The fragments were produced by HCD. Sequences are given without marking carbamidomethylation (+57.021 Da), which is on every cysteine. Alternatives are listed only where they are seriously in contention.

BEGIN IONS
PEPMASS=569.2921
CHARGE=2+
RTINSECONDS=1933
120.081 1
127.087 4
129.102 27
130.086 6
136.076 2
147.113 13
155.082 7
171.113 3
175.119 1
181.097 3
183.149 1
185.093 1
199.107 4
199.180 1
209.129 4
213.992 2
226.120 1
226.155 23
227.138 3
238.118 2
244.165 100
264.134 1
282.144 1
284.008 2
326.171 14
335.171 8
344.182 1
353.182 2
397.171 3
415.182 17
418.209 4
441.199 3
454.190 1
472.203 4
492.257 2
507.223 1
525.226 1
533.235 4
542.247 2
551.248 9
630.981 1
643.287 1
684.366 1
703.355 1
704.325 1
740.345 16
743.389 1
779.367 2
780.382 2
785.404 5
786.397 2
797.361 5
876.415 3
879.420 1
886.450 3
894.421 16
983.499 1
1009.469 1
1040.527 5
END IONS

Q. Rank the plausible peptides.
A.
- PGPTTDPLDPK [very high, 99%]

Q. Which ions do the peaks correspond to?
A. 244.165 -> y2, 129.102 -> y1-H2O, 226.155 -> y2-H2O, 415.182 -> int(PTTD), 894.421 -> b9, 326.171 -> int(DPL), 147.113 -> y1, 551.248 -> b6-H2O, 335.171 -> b4-H2O, 155.082 -> b2, 130.086 -> y1-NH3, 1040.527 -> y10, 785.404 -> y7, 127.087 -> a2, 199.107 -> int(PT), 441.199 -> int(DPLD), 181.097 -> int(PT-H2O), 886.450 -> y8, 171.113 -> int(PT-CO), 227.138 -> y2-NH3, 876.415 -> b9-H2O, 353.182 -> b4, 492.257 -> y9++, 983.499 -> y9

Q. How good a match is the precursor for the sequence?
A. m/z (calc) = 569.2930; error = -1.5 ppm.

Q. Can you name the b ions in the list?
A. b2, b4 and b9.

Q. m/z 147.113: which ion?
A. The m/z 147.113 peak is y1, meaning the last residue (K), charge 1+.

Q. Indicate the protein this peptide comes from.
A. Lck-interacting transmembrane adapter 1 (LIME1, Q9H400), residues 211 to 221.